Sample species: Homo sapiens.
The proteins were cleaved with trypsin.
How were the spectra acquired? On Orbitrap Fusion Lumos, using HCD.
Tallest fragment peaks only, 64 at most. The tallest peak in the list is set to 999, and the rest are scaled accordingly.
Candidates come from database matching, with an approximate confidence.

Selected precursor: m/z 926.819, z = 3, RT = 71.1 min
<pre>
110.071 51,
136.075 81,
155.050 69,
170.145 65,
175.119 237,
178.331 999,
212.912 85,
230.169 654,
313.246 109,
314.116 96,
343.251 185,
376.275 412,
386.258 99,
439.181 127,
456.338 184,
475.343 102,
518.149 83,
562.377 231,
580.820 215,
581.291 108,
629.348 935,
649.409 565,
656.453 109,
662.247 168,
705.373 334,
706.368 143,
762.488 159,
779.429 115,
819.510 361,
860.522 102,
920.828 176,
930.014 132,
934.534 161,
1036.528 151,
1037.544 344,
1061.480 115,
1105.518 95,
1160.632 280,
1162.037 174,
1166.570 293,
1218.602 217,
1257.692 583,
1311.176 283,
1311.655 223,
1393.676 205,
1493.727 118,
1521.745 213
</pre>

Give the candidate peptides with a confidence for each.
[+42.0106]-MTGSNEFK[+229.1629]LNQPPEDGISSVK[+229.1629]
Assignment confidence: near certain, 99%

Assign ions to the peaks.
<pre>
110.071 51 ?,
136.075 81 ?,
155.050 69 ?,
170.145 65 ?,
175.119 237 ?,
178.331 999 ?,
212.912 85 ?,
230.169 654 intact tag,
313.246 109 ?,
314.116 96 b3-18,
343.251 185 ?,
376.275 412 y1,
386.258 99 ?,
439.181 127 PPED internal,
456.338 184 ?,
475.343 102 y2,
518.149 83 ?,
562.377 231 y3,
580.820 215 y9^2+,
581.291 108 ?,
629.348 935 y10^2+,
649.409 565 y4,
656.453 109 ?,
662.247 168 b6,
705.373 334 ?,
706.368 143 ?,
762.488 159 y5,
779.429 115 ?,
819.510 361 y6,
860.522 102 ?,
920.828 176 parent-18^3+,
930.014 132 ?,
934.534 161 y7,
1036.528 151 ?,
1037.544 344 ?,
1061.480 115 ?,
1105.518 95 ?,
1160.632 280 y9,
1162.037 174 ?,
1166.570 293 b8,
1218.602 217 ?,
1257.692 583 y10,
1311.176 283 ?,
1311.655 223 ?,
1393.676 205 b10,
1493.727 118 ?,
1521.745 213 b11
</pre>

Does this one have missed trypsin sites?
Uncut after K8; total 1.

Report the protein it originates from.
Mitotic checkpoint protein BUB3 (BUB3, O43684), residues 1 to 21.